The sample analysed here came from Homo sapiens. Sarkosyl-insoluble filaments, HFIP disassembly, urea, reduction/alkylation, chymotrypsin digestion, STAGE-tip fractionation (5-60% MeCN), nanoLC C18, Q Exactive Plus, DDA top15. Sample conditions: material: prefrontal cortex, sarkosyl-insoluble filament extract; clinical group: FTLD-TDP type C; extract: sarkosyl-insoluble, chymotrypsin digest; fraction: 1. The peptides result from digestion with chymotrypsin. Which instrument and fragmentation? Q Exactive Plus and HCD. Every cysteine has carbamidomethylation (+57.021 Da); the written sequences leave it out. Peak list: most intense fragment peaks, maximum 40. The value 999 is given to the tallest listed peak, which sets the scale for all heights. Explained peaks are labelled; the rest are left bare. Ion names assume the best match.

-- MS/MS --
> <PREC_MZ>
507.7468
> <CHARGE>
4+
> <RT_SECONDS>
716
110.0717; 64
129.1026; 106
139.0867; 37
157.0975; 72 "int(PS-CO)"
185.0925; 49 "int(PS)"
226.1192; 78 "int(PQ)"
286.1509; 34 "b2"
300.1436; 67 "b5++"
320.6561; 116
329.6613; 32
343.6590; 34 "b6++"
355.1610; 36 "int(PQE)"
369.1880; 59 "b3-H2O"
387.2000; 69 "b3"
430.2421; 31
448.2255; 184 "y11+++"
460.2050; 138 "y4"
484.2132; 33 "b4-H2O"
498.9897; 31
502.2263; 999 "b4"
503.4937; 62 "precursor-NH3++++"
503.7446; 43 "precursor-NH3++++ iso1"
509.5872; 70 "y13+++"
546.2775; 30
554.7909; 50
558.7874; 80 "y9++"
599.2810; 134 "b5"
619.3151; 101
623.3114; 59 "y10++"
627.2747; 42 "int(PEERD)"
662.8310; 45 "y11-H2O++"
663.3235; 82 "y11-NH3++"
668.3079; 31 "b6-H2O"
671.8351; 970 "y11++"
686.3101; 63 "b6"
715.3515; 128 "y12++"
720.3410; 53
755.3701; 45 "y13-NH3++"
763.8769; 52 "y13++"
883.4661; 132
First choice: RETDPSPEERDKKPQES (confidence 99%)
Modified residues: none | Elemental formula: C82H134N26O34 | Explained intensity: 83% | Bonds covered: 8 of 16 | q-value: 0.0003 | From protein: Band 4.1-like protein 1 (EPB41L1, Q9H4G0) | Residues: 865-881 | Species: Homo sapiens | Precursor neutral mass: 2026.958 Da | Stretches of unproven order: R1-E2, E9-K13, P14-S17